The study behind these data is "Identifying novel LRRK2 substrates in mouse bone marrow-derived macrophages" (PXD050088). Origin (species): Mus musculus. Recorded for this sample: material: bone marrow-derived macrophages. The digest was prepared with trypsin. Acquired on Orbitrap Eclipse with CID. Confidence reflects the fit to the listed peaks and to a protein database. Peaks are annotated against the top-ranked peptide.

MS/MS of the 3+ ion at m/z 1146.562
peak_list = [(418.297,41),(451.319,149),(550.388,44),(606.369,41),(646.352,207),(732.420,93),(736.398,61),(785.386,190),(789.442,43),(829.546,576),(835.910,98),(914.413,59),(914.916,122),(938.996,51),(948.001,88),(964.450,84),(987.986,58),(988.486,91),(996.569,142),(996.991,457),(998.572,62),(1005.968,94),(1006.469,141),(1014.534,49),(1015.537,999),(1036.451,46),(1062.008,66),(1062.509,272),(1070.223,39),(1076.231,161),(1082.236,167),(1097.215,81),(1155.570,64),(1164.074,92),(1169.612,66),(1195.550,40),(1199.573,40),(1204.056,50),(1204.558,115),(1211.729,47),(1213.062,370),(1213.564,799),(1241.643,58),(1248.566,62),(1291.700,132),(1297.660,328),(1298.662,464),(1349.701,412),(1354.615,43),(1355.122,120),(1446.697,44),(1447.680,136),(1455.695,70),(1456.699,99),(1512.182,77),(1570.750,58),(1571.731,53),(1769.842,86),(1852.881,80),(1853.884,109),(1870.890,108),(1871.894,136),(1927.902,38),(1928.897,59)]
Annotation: 451.319 [y1 +K(+304.21)]; 550.388 [y2 +V]; 996.569 [y6]; 1297.660 [y9 +GDE]; 1213.564 [b8]; 1455.695 [b10 +EL]; 1195.550 [b8-H2O]; 1298.662 [y9 isotope]; 1456.699 [b10 isotope]
Best hit: (+304.21)-EAAVLS(+79.97)EEELDQEVTIGDEPDSFVK(+304.21), probability 90%
PTMs: a TMTpro tag on the N-terminus, phosphorylation on S6 and a TMTpro tag on K25
Molecular formula: C134[13C]14H236N29[15N]4O57P
Calculated monoisotopic mass: 3436.6672 Da
Matched intensity: 23%
Protein match: Actin cross-linking family 7 (Macf1, B1ARU4)
Observed mass: 3436.664 Da
Order not shown by the fragments: E1-E8, E9-L10, D11-I16, G17-E19, P20-F23